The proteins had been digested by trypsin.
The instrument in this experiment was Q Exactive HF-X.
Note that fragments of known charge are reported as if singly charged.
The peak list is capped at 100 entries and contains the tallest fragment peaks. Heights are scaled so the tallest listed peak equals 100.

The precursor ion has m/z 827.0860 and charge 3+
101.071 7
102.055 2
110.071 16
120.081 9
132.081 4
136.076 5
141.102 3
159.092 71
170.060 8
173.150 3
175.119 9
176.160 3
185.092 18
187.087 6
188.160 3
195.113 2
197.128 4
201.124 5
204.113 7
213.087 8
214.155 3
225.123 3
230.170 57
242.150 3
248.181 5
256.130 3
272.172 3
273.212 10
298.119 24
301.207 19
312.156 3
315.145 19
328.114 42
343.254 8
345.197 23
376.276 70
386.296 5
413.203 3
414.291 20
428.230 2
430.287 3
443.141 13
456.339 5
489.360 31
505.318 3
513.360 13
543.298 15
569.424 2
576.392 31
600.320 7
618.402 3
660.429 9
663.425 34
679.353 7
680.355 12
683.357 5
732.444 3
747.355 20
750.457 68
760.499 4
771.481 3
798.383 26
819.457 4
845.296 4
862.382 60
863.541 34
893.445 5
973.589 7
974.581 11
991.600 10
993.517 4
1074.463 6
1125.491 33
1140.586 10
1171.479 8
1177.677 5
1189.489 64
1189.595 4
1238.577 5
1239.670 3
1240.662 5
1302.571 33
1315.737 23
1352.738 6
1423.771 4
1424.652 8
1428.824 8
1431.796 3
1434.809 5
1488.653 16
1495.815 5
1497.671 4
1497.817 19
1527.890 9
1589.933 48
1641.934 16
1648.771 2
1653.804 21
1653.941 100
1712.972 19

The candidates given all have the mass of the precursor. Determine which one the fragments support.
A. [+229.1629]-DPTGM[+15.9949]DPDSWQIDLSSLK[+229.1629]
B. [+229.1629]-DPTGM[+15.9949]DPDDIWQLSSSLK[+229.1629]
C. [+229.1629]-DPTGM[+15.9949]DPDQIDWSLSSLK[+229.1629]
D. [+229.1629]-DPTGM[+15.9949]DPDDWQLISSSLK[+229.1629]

Answer B: [+229.1629]-DPTGM[+15.9949]DPDDIWQLSSSLK[+229.1629]. Matched ions (b and y): 10 for A, 17 for B, 11 for C and 13 for D.

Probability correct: 99%
Matched peaks: 159.092 (imm. W), 376.276 (y1), 750.457 (y5), 1189.489 (b9), 862.382 (b6), 230.170 (cleaved tag), 328.114 (DPD internal), 863.541 (y6), 663.425 (y4), 1125.491 (b9-64), 1302.571 (b10), 489.360 (y2), 576.392 (y3), 798.383 (b6-64), 345.197 (b1), 747.355 (b5), 315.145 (WQ internal), 185.092 (DP-28 internal), 1488.653 (b11), 543.298 (b3), 443.141 (DPDD internal), 974.581 (y7-17), 991.600 (y7), 1424.652 (b11-64), 1171.479 (b9-18), 213.087 (DP internal), 600.320 (b4), 101.071 (imm. Q), 973.589 (y7-18), 1074.463 (b8), 201.124 (LS internal), 1177.677 (y8), 1238.577 (b10-64), 683.357 (b5-64), 214.155 (QL-28 internal), 242.150 (QL internal), 732.444 (y5-18), 256.130 (PTG internal), 428.230 (IWQ internal)